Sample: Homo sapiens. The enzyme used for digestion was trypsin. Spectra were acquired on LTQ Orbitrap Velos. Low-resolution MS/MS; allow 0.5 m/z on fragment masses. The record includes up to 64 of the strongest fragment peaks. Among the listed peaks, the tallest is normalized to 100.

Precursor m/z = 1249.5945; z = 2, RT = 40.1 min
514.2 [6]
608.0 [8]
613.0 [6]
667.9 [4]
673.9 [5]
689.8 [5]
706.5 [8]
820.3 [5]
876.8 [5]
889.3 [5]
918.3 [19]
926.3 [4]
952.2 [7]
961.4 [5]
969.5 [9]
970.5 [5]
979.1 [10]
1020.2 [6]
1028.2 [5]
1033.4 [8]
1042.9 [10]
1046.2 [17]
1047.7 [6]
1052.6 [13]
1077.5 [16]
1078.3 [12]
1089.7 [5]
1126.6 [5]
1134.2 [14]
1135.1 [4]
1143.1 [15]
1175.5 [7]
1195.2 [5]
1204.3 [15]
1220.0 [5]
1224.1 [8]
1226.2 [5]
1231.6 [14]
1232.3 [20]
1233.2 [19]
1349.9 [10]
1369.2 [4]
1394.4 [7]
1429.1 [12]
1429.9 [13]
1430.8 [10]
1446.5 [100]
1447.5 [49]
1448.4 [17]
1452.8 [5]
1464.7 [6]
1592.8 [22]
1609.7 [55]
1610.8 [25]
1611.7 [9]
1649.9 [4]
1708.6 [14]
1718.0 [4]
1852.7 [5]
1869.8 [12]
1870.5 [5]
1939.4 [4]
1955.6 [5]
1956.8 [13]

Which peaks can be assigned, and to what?
m/z 613.0: b6-NH3
m/z 889.3: b8
m/z 918.3: y8
m/z 969.5: y17-H2O^2
m/z 1046.2: y9
m/z 1052.6: b9
m/z 1077.5: y19^2
m/z 1134.2: y20-H2O^2
m/z 1143.1: y20^2
m/z 1175.5: y10
m/z 1446.5: y13
m/z 1447.5: y13 isotope
m/z 1609.7: y14
m/z 1610.8: y14 isotope
m/z 1708.6: y15
m/z 1955.6: y17

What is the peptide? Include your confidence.
NVMVVSC[+57.0215]VYPSSEKNNSNSLNR
Confidence: 99%
Other contenders: none in contention

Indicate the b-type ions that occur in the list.
b8 and b9.